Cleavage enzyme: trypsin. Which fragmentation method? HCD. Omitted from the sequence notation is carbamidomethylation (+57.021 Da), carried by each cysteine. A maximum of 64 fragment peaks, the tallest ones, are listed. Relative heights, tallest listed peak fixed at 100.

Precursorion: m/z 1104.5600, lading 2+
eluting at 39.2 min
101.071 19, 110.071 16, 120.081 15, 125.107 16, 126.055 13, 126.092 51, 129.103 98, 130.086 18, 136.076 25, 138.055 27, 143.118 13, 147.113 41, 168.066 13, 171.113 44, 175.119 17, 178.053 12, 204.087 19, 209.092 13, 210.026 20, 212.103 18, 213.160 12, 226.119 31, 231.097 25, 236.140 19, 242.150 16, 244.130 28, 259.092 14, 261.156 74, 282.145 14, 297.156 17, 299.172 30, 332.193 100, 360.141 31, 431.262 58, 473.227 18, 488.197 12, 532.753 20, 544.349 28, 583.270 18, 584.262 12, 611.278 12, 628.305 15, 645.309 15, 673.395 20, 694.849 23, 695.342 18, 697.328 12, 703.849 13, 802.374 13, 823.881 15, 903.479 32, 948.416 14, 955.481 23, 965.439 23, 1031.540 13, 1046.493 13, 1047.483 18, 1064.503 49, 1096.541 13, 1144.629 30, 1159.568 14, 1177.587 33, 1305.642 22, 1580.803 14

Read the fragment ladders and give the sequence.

The precursor, m/z 1104.5600 with charge state 2+, has neutral mass 2207.105 Da.

y series from the C-terminal end, starting value H2O + H+ (19.018):
y1 147.113: +128.095 = K
y2 261.156: +114.043 = N
y3 332.193: +71.037 = A
y4 431.262: +99.069 = V
y5 544.349: +113.087 = L/I
y6 673.395: +129.046 = E
y8 903.479: +230.084 = a gap (could be E + T, in either order)
y9 1031.540: +128.061 = Q
y10 1144.629: +113.089 = L/I
Between the last y ion and the whole peptide (MH+): 1063.48 = unidentified residues

Starting from a proton (1.007), the b series reads from the N-terminus:
b 171.113: +170.106 = a gap (could be A + V, or G + L/I, in either order)
b 299.172: +128.059 = Q
b 628.305: +329.133 = unidentified residues
b 802.374: +174.069 = possibly S + S
b 965.439: +163.065 = Y
b 1064.503: +99.064 = V
b 1177.587: +113.084 = L/I
b 1305.642: +128.055 = Q

What the steps support is [170.106]Q[329.133][174.069]YVLQ[230.084]ELVANK; they leave the rest open. Any L could be I.

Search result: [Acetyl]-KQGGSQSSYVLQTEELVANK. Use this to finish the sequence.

- [Acetyl]-K: calculated 170.106, observed 170.106
- GGSQ: calculated 329.134, observed 329.133
- SS: calculated 174.064, observed 174.069
- TE: calculated 230.090, observed 230.084
Peptide mass: 2207.107 Da (calculated).

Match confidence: 99%
Ion assignments:
- 147.11: y1
- 261.16: y2
- 332.19: y3
- 431.26: y4
- 544.35: y5
- 673.40: y6
- 903.48: y8
- 1031.54: y9
- 1144.63: y10
- 955.48: y18++
- 171.11: b1
- 299.17: b2
- 628.31: b6
- 802.37: b8
- 965.44: b9
- 1064.50: b10
- 532.75: b10++
- 1177.59: b11
- 1305.64: b12
- 703.85: b13++
- 129.10: y1-H2O
- 130.09: y1-NH3
- 244.13: y2-NH3
- 282.15: b2-NH3
- 611.28: b6-NH3
- 697.33: b7-H2O
- 948.42: b9-NH3
- 1046.49: b10-H2O
- 1047.48: b10-NH3
- 1159.57: b11-H2O
- 694.85: b13-H2O++
- 695.34: b13-NH3++
- 823.88: b15-H2O++
- 143.12: a1
- 213.16: int. VL
- 231.10: int. TE
- 242.15: int. LQ
- 259.09: int. EE
- 360.14: int. TEE
- 473.23: int. TEEL
- 488.20: int. QTEE
- 101.07: immonium Q
- 136.08: immonium Y